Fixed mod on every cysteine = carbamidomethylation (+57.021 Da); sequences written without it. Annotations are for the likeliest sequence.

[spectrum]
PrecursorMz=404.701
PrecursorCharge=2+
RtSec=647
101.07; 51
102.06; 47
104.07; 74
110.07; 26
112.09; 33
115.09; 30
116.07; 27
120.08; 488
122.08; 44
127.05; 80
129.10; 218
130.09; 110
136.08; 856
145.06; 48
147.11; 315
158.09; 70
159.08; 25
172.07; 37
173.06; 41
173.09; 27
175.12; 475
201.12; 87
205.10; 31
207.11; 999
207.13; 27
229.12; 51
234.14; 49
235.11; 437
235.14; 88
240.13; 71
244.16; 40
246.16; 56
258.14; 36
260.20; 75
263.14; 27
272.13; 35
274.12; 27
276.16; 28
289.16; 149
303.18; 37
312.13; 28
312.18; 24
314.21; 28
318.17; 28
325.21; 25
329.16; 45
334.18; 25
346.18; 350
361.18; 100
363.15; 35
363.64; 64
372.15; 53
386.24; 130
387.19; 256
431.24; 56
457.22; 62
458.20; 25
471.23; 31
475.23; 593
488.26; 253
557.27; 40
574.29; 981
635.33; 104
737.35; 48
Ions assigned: y1 at 175.12 | y2 at 289.16 | y3 at 346.18 | y4 at 475.23 | y5 at 574.29 | y6 at 737.35 | b2 at 235.11 | b3 at 334.18 | y1-NH3 at 158.09 | y2-NH3 at 272.13 | y3-NH3 at 329.16 | y4-H2O at 457.22 | y4-NH3 at 458.20 | y5-NH3 at 557.27 | a2 at 207.11 | int GN at 172.07 | int VE-CO at 201.12 | int VE at 229.12 | int YV-CO at 235.14 | int YV at 263.14 | immonium E at 102.06 | immonium R-NH3 at 112.09 | immonium Y at 136.08
ID: AYVEGNR
Match confidence: 99%
Modified residues: none | Formula: C34H53N11O12 | Backbone bonds with an ion: 6 of 6 | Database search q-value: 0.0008 | Source protein: PROP1-like PPR domain-containing protein (AXG93_2891s1210, A0A176WLQ6) | Location: 241-247 | Residues the ladder does not order: none

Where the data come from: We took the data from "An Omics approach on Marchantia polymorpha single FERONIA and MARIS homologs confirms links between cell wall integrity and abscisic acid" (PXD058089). Taxon: Marchantia polymorpha. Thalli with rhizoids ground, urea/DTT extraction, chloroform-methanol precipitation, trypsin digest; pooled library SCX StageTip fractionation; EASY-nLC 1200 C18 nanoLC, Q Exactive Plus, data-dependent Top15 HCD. Protease used: trypsin. MS/MS on Q Exactive Plus, fragmentation by HCD.